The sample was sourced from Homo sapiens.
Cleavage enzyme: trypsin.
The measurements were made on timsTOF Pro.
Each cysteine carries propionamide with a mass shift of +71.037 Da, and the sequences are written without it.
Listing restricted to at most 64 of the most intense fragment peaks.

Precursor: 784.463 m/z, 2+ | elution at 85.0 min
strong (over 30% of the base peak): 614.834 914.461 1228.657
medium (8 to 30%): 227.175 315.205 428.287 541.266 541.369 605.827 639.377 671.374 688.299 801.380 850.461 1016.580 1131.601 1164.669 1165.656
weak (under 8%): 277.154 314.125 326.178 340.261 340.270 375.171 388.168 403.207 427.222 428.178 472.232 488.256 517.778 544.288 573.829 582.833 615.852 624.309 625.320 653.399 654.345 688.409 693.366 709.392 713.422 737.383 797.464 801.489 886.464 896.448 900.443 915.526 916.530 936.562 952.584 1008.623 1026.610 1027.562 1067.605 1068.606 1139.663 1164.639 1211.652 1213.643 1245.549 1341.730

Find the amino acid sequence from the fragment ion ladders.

The neutral mass of the precursor (m/z 784.463, 2+) is 1566.911 Da.

y series, C-terminal end first, starting from the mass of water plus a proton (19.018):
y? 315.205: +296.187 = an unresolved gap
y? 428.287: +113.082 = L/I
y? 541.369: +113.082 = L/I
y? 688.409: +147.040 = M(+15.99)
y? 801.489: +113.080 = L/I
y? 915.526: +114.037 = N
y? 1016.580: +101.054 = T
y? 1131.601: +115.021 = D
y? 1228.657: +97.056 = P
y? 1341.730: +113.073 = L/I
Step from the last y ion to MH+: 226.19 = an unresolved gap

The b series goes from the N-terminus, and its starting value is a proton (1.007):
b2 227.175: +226.168 = possibly L/I + L/I
b3 340.261: +113.086 = L/I
b? 653.399: +313.138 = an unresolved gap
b? 1027.562: +374.163 = an unresolved gap

These steps get as far as [226.168 Da]LPDTNLM[Oxidation]LL[296.187 Da], leaving the gaps open. Mass does not tell L from I, so L stands for either.

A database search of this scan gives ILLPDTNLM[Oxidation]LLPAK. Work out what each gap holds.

Gap 226.168 -> IL (226.168)
Gap 296.187 -> PAK (296.185)
Total: 1566.906 Da calculated, 1566.911 Da from the precursor.

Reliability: very strong
Peak annotations: 315.205 (y_3 +PAK), 428.287 (y_4 +L), 541.369 (y_5 +L), 688.409 (y_6 +M[Oxidation]), 801.489 (y_7 +L), 915.526 (y_8 +N), 1016.580 (y_9 +T), 1131.601 (y_10 +D), 1228.657 (y_11 +P), 614.834 (y_11++), 1341.730 (y_12 +L), 671.374 (y_12++), 227.175 (b_2 +IL), 340.261 (b_3 +L), 653.399 (b_6 +PDT), 1027.562 (b_9 +NLM[Oxidation]), 952.584 (y_9-CH4SO), 1067.605 (y_10-CH4SO), 1164.669 (y_11-CH4SO), 1211.652 (y_11-NH3), 582.833 (y_11-CH4SO++), 605.827 (y_11-H2O++), 639.377 (y_12-CH4SO++), 375.171 (int NLM[Oxidation]), 428.178 (int PDTN), 488.256 (int NLM[Oxidation]L), 688.299 (int PDTNLM[Oxidation])